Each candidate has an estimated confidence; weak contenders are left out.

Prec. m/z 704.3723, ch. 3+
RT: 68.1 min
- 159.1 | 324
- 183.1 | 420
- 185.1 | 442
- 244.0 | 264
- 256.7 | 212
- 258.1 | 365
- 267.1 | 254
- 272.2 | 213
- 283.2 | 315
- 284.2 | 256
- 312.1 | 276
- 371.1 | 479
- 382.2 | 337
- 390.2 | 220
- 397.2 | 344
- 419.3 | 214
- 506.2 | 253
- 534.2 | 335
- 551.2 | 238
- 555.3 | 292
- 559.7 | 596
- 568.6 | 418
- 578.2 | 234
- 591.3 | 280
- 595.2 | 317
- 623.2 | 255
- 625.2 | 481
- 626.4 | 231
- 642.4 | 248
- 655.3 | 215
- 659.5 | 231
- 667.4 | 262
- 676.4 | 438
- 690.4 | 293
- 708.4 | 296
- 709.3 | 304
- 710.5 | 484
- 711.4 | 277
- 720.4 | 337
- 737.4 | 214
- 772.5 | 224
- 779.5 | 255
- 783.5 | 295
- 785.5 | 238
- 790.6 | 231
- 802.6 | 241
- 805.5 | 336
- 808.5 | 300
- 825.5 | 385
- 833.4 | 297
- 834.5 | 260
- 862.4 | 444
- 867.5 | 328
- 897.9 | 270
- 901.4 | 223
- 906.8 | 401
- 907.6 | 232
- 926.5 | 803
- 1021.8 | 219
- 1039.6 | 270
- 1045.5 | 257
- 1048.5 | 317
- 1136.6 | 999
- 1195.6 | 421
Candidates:
* AAPC(+57.02)IYWLPLTDSQIVQK(+8.01): 0.99
Modifications: carbamidomethylation on C4 and a heavy SILAC label on K18
Molecular formula: C91[13C]6H151N21[15N]2O27S
Theoretical neutral mass: 2110.1012 Da
Bond coverage: 9 of 17
Protein: Apoptotic chromatin condensation inducer in the nucleus (ACIN1, Q9UKV3)
Protein's organism: Homo sapiens
Order taken from the database: A1-Y6, S13-I15, Q17-K18
What each peak is: y2 +QK(+8.01) 283.2; y3 +V 382.2; y6 +SQI 710.5; y7 +D 825.5; y8 +T 926.5; y9 +L 1039.6; y10 +P 1136.6; y11++ +L 625.2; b6 676.4; b7 +W 862.4; imm. W 159.1; y6 M+1 711.4

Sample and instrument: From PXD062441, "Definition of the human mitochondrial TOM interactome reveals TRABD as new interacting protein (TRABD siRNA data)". The sample material stems from Homo sapiens. Sample details: strain: HEK293 Flp-In T-REx; material: whole cell lysate; medium: SILAC DMEM high glucose with 10% dialyzed FBS; time: 72 h after siRNA transfection; silac mix: TRABD siRNA versus non-targeting siRNA. The digest was prepared with trypsin. Instrument = Orbitrap Ascend; fragmentation = HCD. MS2 resolution: low (0.5 m/z tolerance).